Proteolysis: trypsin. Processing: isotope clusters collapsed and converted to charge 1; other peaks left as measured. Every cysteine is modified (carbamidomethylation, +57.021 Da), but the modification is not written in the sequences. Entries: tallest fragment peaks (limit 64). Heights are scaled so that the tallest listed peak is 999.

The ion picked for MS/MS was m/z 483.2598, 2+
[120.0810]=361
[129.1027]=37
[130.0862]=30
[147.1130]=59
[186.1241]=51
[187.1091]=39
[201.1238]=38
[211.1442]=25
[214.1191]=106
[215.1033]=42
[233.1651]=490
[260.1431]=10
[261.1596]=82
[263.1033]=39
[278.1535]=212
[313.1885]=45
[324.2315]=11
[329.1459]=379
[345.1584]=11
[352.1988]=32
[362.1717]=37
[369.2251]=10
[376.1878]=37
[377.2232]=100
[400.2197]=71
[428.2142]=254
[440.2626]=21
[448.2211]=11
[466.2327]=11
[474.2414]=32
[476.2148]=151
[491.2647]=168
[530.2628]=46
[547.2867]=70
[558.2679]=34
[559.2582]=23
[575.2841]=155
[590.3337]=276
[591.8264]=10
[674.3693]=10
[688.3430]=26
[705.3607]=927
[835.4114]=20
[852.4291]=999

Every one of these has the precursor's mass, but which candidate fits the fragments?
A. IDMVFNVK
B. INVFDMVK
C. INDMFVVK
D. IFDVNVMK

Option: D; peptide: IFDVNVMK. The matched b and y ions number 2 for A, 3 for B, 2 for C and 9 for D.

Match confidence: high, 99%
Ions assigned: 852.4291 y7; 705.3607 y6; 233.1651 a2; 329.1459 int. DVN; 120.0810 F immonium; 590.3337 y5; 428.2142 int. DVNV; 278.1535 y2; 491.2647 y4; 476.2148 int. FDVN; 214.1191 int. VN; 377.2232 y3; 261.1596 b2; 147.1130 y1; 186.1241 int. VN-CO; 313.1885 int. VNV; 215.1033 int. DV; 263.1033 int. FD; 187.1091 int. DV-CO; 129.1027 y1-H2O; 376.1878 b3; 362.1717 int. FDV; 474.2414 y4-NH3; 130.0862 y1-NH3; 345.1584 int. NVM; 260.1431 y2-H2O